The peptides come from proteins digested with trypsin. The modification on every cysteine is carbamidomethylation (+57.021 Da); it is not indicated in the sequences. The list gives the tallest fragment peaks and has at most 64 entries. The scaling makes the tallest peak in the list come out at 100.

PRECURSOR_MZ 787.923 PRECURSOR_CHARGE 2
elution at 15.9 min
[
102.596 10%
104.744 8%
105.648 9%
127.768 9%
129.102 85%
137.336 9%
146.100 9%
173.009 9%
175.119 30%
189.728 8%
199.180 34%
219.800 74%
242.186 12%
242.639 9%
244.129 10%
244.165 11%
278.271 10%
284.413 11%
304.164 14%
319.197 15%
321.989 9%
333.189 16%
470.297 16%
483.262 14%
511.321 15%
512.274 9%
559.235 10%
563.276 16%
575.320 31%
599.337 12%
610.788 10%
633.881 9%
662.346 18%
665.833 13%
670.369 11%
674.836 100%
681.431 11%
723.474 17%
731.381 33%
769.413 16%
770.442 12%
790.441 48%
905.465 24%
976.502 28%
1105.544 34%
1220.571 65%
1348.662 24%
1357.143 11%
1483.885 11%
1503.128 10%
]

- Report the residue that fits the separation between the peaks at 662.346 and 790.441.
  Here the gap is 128.095, a match for lysine (K) with its residue mass of 128.095.

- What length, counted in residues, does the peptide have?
  A total of 14 residues.

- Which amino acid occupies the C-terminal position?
  Arginine, i.e. R.

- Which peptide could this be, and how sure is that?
  - LLKDEADKVTEGTR - confident

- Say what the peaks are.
  175.119 y1, 333.189 y3, 563.276 y5, 662.346 y6, 790.441 y7, 905.465 y8, 976.502 y9, 1105.544 y10, 1220.571 y11, 610.788 y11(2+), 1348.662 y12, 674.836 y12(2+), 731.381 y13(2+), 470.297 b4, 599.337 b5, 670.369 b6, 665.833 y12-18(2+), 199.180 a2, 242.186 int LK, 244.129 int KD

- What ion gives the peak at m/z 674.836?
  Peak at m/z 674.836, assigned y12(2+): the last 12 residues (KDEADKVTEGTR), charge 2+.

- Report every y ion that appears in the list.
  y1, y3, y5, y6, y7, y8, y9, y10, y11, y12 and y13.